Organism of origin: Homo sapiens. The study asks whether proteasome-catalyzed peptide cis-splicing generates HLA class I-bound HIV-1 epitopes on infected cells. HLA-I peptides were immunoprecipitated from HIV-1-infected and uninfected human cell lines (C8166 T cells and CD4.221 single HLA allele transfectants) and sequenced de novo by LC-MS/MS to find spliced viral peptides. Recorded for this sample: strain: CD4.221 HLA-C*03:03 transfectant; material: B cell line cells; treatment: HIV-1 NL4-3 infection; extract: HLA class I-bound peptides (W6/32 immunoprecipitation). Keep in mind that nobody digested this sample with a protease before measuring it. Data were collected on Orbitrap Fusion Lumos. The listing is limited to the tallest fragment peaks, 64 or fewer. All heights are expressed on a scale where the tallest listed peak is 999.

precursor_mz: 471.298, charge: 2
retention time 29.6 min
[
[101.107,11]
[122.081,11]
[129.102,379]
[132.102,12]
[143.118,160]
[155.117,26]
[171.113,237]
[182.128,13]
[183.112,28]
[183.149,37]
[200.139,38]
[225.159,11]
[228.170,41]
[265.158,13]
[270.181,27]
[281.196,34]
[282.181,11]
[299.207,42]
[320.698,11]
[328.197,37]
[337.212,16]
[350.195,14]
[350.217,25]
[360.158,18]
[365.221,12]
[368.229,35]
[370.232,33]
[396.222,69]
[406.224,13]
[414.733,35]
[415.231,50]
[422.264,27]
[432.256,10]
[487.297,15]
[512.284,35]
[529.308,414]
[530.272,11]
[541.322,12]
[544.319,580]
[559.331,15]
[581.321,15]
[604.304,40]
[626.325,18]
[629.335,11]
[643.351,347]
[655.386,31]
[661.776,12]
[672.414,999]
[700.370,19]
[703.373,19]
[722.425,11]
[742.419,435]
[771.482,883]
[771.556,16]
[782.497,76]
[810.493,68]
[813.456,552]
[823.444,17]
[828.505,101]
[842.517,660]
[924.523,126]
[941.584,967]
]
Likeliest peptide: VAVKGRQAL (very high, 99%)
Calculated mass: 940.5818 Da
Bond coverage: 7 of 8
From protein: Lysophosphatidylcholine acyltransferase 1 (LPCAT1, Q8NF37)
Measured neutral mass: 940.581 Da
Residues whose order the peaks leave open: R6-Q7
Marked peaks:
101.11	Imm-K
132.10	y1
143.12	a2
171.11	b2
228.17	internal VK
270.18	b3
328.20	y6-NH3(2+)
370.23	b7(2+)
487.30	y4
544.32	y5
655.39	y6-NH3
672.41	y6
722.43	b7-NH3
771.48	y7
782.50	a8
810.49	b8
842.52	y8
941.58	prec
Likely interfering peptide: KAVNPGRSL, charge 2, m/z 471.28; its peaks: b2 200.14, b3 299.21, y4 432.26, y5 529.31, y6 643.35, y7 742.42, y8 813.46